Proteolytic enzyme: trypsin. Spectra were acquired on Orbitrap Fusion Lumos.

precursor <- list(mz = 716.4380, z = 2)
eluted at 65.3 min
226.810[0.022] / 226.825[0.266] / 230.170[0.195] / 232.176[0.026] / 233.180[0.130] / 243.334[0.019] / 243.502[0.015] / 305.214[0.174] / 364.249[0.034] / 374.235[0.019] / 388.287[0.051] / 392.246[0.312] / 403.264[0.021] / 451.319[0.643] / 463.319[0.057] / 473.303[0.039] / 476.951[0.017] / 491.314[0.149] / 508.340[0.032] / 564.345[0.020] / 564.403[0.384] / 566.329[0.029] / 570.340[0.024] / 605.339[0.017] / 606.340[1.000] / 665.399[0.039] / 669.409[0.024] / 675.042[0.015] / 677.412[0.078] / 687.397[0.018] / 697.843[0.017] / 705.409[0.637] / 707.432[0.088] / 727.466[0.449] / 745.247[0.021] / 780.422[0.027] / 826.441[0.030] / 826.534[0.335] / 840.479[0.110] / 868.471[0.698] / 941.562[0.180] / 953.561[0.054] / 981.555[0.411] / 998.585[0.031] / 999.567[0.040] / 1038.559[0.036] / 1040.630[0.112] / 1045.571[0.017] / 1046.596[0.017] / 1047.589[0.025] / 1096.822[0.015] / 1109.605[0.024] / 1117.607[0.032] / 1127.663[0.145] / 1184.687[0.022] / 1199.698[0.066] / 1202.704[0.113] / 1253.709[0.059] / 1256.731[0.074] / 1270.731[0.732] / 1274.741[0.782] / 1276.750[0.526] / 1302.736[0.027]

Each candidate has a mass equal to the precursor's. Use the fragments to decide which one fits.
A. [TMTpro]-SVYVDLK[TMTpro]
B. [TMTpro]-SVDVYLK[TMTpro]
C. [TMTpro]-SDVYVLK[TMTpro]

B fits best. Totals of matched b and y ions: 8 for A, 12 for B and 8 for C.

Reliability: 0.99
Fragment annotation:
606.34 → b3
868.47 → b5
451.32 → y1
705.41 → b4
727.47 → y3
981.56 → b6
564.40 → y2
826.53 → y4
392.25 → b1
941.56 → y5
305.21 → cleaved tag
491.31 → b2
1040.63 → y6
840.48 → a5
707.43 → precursor-18^2
677.41 → a4
463.32 → a2
953.56 → a6
473.30 → b2-18
364.25 → a1
687.40 → b4-18